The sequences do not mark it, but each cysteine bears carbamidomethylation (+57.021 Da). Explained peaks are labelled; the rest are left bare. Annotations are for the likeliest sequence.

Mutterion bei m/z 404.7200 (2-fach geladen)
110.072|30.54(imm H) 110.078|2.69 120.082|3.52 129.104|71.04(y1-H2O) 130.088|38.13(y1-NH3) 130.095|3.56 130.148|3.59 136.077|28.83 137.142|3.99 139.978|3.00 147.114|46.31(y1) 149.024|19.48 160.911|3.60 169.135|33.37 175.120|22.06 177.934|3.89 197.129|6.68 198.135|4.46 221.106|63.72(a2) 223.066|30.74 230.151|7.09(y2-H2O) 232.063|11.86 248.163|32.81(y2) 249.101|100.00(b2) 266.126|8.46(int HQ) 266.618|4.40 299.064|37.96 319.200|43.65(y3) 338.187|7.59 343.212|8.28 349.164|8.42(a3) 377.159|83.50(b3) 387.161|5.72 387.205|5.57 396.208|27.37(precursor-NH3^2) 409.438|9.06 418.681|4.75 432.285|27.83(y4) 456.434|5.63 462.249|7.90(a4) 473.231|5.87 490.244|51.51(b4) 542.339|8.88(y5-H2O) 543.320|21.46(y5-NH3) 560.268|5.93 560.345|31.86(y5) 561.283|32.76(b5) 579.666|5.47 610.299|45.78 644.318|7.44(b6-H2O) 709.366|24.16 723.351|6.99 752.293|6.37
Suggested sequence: (pyro)-QHQLATK
Confidence in the match: 0.90
Competing matches: nothing close
Modified residues: cyclisation to pyroglutamate on the N-terminus; Explained intensity: 67%; Backbone bonds with an ion: 5 of 6; From protein: Ubiquitin carboxyl-terminal hydrolase 11 (USP11, P51784); Species: Homo sapiens

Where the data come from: The specimen is from Homo sapiens. Enzymatic digestion was performed using trypsin. Fragmentation was done with HCD.